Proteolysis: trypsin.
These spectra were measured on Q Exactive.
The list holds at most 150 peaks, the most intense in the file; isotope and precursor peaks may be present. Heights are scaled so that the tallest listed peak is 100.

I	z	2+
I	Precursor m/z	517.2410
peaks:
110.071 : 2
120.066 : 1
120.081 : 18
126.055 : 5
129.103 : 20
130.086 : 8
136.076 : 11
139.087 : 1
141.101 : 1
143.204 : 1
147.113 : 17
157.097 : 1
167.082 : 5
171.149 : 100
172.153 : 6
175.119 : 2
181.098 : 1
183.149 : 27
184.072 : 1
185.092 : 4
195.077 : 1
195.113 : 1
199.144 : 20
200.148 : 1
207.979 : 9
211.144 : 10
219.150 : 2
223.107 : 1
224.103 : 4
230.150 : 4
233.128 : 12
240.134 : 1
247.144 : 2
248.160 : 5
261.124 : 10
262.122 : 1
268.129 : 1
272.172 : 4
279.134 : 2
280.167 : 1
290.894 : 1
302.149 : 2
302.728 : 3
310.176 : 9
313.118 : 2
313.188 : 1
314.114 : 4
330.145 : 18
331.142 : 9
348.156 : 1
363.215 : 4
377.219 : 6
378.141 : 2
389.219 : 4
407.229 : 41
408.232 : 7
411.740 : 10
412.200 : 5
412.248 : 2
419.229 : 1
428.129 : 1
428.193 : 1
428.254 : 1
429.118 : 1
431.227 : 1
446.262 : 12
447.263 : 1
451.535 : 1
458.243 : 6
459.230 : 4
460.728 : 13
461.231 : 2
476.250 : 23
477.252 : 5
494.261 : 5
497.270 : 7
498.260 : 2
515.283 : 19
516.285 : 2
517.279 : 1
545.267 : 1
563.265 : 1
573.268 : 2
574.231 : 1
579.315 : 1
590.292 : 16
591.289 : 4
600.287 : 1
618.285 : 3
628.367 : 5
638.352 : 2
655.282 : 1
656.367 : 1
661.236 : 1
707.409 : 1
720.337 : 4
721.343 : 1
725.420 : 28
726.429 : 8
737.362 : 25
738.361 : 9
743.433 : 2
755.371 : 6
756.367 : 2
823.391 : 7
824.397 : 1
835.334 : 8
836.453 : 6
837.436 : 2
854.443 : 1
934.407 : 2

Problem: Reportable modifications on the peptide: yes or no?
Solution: Yes, record phosphorylation on S5.

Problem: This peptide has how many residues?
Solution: Residues: 8.

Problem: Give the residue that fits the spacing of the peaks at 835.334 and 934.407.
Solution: The spacing comes out at 99.073. That corresponds to valine (V), residue mass 99.068.

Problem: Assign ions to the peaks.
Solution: y1 +K (147.113), y2 +Y (310.176), y3 +P (407.229), y4 +S(+79.97) (574.231), y6 +FN (835.334), y7 +V (934.407), b2 +VV (199.144), y1-18 (129.103), y1-17 (130.086), y3-18 (389.219), y4-98 (476.250), y5-98 (590.292), y6-98 (737.362), a2 (171.149), int VF-28 (219.150), int PY-28 (233.128), int VF (247.144), int PY (261.124), int FNS(+79.97) (429.118), imm(F) (120.081), imm(Y) (136.076), a2 isotope (172.153), b2 isotope (200.148), y3 isotope (408.232), y4-98 isotope (477.252), y6-98 isotope (738.361)

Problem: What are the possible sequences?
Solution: VVFNS(+79.97)PYK (0.99)

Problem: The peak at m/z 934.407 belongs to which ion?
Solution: The ion y7 accounts for m/z 934.407: the last 7 residues (VFNSPYK), charge 1+.